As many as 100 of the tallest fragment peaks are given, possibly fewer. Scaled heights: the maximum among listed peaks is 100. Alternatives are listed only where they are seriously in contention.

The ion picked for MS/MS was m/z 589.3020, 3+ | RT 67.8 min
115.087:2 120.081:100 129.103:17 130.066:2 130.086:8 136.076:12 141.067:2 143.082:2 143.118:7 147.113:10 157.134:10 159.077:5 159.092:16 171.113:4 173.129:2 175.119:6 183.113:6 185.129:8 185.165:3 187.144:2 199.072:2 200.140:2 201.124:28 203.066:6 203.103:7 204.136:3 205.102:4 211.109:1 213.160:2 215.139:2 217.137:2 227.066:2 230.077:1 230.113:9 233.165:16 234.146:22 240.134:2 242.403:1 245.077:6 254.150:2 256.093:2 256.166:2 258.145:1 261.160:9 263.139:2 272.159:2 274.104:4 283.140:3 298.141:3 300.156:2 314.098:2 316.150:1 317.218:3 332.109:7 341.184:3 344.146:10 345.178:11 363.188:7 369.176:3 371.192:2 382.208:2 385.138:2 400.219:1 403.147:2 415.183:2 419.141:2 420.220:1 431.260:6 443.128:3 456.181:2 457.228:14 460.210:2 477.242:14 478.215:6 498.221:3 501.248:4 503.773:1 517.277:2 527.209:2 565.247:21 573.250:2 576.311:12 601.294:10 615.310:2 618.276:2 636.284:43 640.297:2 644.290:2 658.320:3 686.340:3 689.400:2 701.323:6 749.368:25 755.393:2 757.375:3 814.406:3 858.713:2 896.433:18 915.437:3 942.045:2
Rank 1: VEDISAAALFLASDESK, 0.99
PTMs: none | Cleavages seen: 12 of 16 | From protein: Oxidoreductase, short chain dehydrogenase/reductase family protein (FUT82_04375, A0A0B7GW07) | Position in protein: 221-237 | Order not fixed by the main ion series: V1-D3, S5-A7
Annotated peaks:
115.087,internal AA-28
120.081,Imm-F
129.103,y1-18
130.086,y1-17
141.067,internal SA-18
143.082,internal AA
147.113,y1
159.077,internal SA
201.124,a2
203.066,internal SD
211.109,b2-18
227.066,internal ED-18
230.113,internal SAA
233.165,internal LF-28
234.146,y2
245.077,internal ED
254.150,internal ISA-18
256.093,internal ASD-18
256.166,internal AAL
261.160,internal LF
272.159,internal ISA
274.104,internal ASD
314.098,internal SDE-18
316.150,a3
332.109,internal SDE
344.146,b3
345.178,y3-18
363.188,y3
403.147,internal ASDE
419.141,internal SDES
457.228,b4
460.210,y4-18
478.215,y4
565.247,y5
618.276,y6-18
636.284,y6
686.340,b7
749.368,y7
757.375,b8
896.433,y8
Probably mixed in: ALNDAGISPDKIDEILLVGGSTR, charge 4, m/z 589.32; its peaks: y1 175.119, b2 185.129, y4 420.220, y5 477.242, y6 576.311, y7 689.400

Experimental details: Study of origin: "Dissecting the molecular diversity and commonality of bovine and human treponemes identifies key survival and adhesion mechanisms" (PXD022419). Recorded for this sample: material: cell pellet. Proteins were subjected to digestion with trypsin. MS/MS acquired on Q Exactive.